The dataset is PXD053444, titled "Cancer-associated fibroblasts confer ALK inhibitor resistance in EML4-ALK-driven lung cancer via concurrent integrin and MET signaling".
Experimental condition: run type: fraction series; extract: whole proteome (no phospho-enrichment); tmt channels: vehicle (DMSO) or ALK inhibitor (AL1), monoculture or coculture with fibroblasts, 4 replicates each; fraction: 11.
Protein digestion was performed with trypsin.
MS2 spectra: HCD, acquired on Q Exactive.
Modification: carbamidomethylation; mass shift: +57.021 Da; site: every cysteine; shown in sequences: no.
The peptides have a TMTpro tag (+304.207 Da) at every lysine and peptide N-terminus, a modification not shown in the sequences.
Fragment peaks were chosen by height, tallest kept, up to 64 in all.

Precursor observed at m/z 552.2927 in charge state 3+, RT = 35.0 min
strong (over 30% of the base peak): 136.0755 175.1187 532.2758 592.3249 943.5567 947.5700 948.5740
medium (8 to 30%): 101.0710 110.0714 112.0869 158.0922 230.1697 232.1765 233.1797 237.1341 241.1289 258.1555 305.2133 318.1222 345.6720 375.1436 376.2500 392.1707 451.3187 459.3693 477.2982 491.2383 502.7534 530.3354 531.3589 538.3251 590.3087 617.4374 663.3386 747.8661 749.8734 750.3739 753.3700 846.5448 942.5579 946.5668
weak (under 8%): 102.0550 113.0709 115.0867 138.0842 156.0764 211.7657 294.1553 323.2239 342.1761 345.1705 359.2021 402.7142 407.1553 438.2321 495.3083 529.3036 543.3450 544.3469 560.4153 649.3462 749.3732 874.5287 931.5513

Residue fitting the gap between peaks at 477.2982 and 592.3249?
The gap comes to 115.0267. The residue that fits is asparagine (N) with deamidation, residue mass 115.0269.

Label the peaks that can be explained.
532.2758 is y9(2+), 592.3249 is b3, 136.0755 is imm Y, 175.1187 is y1, 305.2133 is whole tag, 491.2383 is y4, 753.3700 is y6, 112.0869 is imm R-NH3, 392.1707 is y3, 376.2500 is b1, 375.1436 is y3-NH3, 590.3087 is y5, 158.0922 is y1-NH3, 477.2982 is b2, 318.1222 is y2-NH3, 649.3462 is b4

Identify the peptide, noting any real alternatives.
ATN[Deamidated]GPRYVVGCR
Probability: 99%

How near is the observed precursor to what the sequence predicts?
That is an error of -1.1 ppm, since the calculated m/z is 552.2933.

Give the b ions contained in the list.
b1, b2, b3 and b4.

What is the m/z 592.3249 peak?
The peak at m/z 592.3249 is the ion b3, which here means the first 3 residues (ATN), charge 1+.

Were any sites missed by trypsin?
After R6; 1 in total.